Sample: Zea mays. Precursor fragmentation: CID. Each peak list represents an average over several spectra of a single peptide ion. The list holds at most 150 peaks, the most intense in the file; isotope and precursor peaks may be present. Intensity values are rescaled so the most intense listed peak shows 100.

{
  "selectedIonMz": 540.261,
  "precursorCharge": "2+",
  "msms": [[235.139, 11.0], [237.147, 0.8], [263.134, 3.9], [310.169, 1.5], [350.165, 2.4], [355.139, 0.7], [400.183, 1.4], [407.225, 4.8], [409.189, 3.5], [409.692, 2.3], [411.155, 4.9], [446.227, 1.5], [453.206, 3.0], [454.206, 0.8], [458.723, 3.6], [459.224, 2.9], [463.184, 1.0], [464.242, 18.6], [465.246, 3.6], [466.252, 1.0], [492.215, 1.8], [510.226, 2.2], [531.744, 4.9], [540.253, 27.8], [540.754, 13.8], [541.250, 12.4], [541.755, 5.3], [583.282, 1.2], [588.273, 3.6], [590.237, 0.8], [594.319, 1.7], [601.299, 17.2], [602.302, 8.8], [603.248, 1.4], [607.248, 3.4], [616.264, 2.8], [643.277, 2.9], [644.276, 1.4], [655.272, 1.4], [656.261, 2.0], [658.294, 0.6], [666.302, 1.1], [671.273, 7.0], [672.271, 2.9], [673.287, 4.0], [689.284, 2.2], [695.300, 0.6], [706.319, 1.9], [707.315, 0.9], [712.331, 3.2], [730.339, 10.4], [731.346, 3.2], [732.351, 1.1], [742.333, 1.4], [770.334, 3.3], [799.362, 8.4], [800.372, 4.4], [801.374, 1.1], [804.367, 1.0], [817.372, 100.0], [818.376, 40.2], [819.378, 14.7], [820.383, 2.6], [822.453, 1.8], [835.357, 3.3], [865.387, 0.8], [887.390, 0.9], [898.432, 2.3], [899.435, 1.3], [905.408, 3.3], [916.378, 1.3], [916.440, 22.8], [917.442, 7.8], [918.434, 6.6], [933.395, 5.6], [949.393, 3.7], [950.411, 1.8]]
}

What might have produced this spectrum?
YVSEHGPYK
Estimated confidence: 0.99

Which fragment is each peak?
310.169 y2, 407.225 y3, 464.242 y4, 601.299 y5, 730.339 y6, 817.372 y7, 409.189 y7(2+), 916.440 y8, 458.723 y8(2+), 263.134 b2, 350.165 b3, 616.264 b5, 673.287 b6, 770.334 b7, 933.395 b8, 446.227 y4-H2O, 712.331 y6-H2O, 799.362 y7-H2O, 400.183 y7-H2O(2+), 898.432 y8-H2O, 655.272 b6-H2O, 235.139 a2, 588.273 a5, 742.333 a7, 905.408 a8, 531.744 p-NH3(2+), 540.253 p(2+), 411.155 SEHG internal, 453.206 VSEH internal, 409.692 y7(2+) M+1, 454.206 VSEH internal M+1, 459.224 y8(2+) M+1, 465.246 y4 M+1, 466.252 y4 M+2, 540.754 p(2+) M+1, 541.250 p(2+) M+2, 541.755 p(2+) M+3, 602.302 y5 M+1, 731.346 y6 M+1, 732.351 y6 M+2, 800.372 y7-H2O M+1, 801.374 y7-H2O M+2, 818.376 y7 M+1, 819.378 y7 M+2, 820.383 y7 M+3, 899.435 y8-H2O M+1, 917.442 y8 M+1, 918.434 y8 M+2

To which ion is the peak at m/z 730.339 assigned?
For m/z 730.339, the assignment is y6: the last 6 residues (EHGPYK), charge 1+.